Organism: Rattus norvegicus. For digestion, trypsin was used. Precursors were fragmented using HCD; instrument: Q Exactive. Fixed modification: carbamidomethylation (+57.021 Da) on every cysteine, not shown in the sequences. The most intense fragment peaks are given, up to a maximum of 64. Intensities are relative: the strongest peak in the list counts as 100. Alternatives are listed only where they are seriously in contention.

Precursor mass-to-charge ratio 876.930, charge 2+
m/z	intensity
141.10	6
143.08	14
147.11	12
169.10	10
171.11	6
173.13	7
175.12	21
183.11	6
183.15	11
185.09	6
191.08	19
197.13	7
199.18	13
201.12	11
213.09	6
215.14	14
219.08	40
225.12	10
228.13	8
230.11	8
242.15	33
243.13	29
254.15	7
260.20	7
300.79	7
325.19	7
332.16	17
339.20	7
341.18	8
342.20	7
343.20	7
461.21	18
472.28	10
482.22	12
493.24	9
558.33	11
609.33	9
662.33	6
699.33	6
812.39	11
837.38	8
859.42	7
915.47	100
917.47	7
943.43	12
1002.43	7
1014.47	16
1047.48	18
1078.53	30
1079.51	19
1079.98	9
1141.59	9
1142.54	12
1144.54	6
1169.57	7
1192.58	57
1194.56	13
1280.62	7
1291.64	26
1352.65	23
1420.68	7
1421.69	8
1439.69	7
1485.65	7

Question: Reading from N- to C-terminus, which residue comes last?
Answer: Arginine (R)

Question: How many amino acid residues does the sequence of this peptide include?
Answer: 17 residues long.

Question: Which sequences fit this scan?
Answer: ELASPLQAMSSYTAAGR
Match probability: 0.98

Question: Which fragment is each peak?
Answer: 175.12: y1 +R, 812.39: y8, 943.43: y9 +M, 1014.47: y10 +A, 1142.54: y11 +Q, 1352.65: y13 +PL, 1439.69: y14 +S, 243.13: b2 +EL, 1421.69: y14-H2O, 225.12: b2-H2O, 215.14: a2
Looks chimeric with: SMLEVNYPMENGIVR (2+, m/z 876.43): 219.08: b2, 332.16: b3, 461.21: b4, 558.33: y5, 837.38: b7, 915.47: y8, 1078.53: y9, 1192.58: y10, 1291.64: y11, 1420.68: y12